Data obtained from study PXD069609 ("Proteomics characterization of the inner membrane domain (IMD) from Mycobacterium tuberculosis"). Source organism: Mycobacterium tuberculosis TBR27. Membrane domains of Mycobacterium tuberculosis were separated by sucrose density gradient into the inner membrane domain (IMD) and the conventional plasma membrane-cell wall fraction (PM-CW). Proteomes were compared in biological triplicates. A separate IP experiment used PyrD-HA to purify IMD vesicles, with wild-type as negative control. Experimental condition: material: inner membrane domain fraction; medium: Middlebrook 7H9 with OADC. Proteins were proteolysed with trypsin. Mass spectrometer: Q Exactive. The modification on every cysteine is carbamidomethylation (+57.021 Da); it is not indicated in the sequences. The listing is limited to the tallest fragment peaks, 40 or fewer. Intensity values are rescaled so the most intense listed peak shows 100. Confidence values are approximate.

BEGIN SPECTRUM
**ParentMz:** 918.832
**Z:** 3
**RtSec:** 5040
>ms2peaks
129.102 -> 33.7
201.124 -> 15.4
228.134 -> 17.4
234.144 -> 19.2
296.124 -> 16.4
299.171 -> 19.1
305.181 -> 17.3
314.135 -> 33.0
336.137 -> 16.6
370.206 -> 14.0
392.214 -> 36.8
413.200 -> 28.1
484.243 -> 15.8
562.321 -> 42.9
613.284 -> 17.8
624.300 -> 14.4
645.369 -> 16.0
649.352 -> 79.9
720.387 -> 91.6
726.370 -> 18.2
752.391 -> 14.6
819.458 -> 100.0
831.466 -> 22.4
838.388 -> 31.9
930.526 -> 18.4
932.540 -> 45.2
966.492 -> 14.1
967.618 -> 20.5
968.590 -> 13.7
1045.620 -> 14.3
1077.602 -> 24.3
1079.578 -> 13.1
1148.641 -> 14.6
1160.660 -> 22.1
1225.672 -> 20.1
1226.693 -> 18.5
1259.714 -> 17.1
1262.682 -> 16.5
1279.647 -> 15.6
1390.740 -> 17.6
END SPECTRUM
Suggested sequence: ETTVAELKPGSPDGIVDLLVASGLSASK
ID confidence: probable
Modified residues: none; Calculated monoisotopic mass: 2753.4699 Da; Bond coverage: 12 of 27; Protein match: Tyrosine--tRNA ligase (tyrS, P9WFT1); Protein positions: 344-371; Order not shown by the fragments: E1-T2, T3-I15, G23-L24, S27-K28
Interpreted peaks:
234.144	y_2
305.181	y_3
392.214	y_4
562.321	y_6
649.352	y_7
720.387	y_8
819.458	y_9
932.540	y_10
1045.620	y_11
1160.660	y_12
1259.714	y_13
1262.682	y_26++
1225.672	b_25++
129.102	y_1-H2O
314.135	b_3-H2O
413.200	b_4-H2O
484.243	b_5-H2O
613.284	b_6-H2O
726.370	b_7-H2O
201.124	internal TV
370.206	internal KPGS